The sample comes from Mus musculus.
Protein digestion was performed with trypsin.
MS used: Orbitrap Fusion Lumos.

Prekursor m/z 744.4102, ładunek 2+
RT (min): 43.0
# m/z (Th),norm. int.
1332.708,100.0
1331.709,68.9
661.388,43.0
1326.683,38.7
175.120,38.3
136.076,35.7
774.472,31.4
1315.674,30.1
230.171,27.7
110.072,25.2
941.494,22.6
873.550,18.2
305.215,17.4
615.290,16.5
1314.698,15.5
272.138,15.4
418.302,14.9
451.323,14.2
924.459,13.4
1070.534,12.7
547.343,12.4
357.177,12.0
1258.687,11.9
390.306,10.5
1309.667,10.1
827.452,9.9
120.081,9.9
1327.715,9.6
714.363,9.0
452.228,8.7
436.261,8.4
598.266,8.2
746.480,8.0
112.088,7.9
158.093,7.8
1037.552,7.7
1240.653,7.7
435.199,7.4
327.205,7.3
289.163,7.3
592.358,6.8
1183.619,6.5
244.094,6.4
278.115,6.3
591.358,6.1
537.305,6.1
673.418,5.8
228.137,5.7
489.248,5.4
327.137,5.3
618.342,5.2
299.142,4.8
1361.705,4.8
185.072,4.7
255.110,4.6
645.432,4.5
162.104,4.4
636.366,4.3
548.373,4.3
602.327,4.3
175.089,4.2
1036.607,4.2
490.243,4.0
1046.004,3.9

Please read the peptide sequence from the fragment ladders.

Precursor record: m/z 744.4102 | charge 2+ | neutral mass 1486.806 Da.

y ions in order from the C-terminus, measured from water plus a proton (19.018):
y1 175.120: +156.102 = R
y2 289.163: +114.043 = N
y3 452.228: +163.065 = Y
y4 615.290: +163.062 = Y
y5 714.363: +99.073 = V
y6 827.452: +113.089 = L/I
y7 941.494: +114.042 = N
y8 1070.534: +129.040 = E
End of the y ladder to MH+: 417.28 = L/I with the terminal +304.21

Reading the b ions from the N-terminus, with a proton (1.007) as the start:
b1 418.302: +417.295 = L/I with the terminal +304.21
b2 547.343: +129.041 = E
b3 661.388: +114.045 = N
b4 774.472: +113.084 = L/I
b5 873.550: +99.078 = V
b6 1036.607: +163.057 = Y
Last b -> MH+ - H2O (whole peptide): 433.20 = a stretch of undetermined residues

The match is the peptide [+304.2071]-LENLVYYNR. Its calculated mass is 1486.810 Da. The ladders do not distinguish L from I.

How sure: probable
Fragment assignments: 112.088 Imm-R-17 | 136.076 Imm-Y | 158.093 y1-17 | 175.120 y1 | 272.138 y2-17 | 289.163 y2 | 305.215 whole tag | 327.205 int. NLV | 357.177 int. ENL | 390.306 a1 | 418.302 b1 | 435.199 y3-17 | 452.228 y3 | 547.343 b2 | 598.266 y4-17 | 615.290 y4 | 661.388 b3 | 714.363 y5 | 746.480 a4 | 774.472 b4 | 827.452 y6 | 873.550 b5 | 924.459 y7-17 | 941.494 y7 | 1036.607 b6 | 1070.534 y8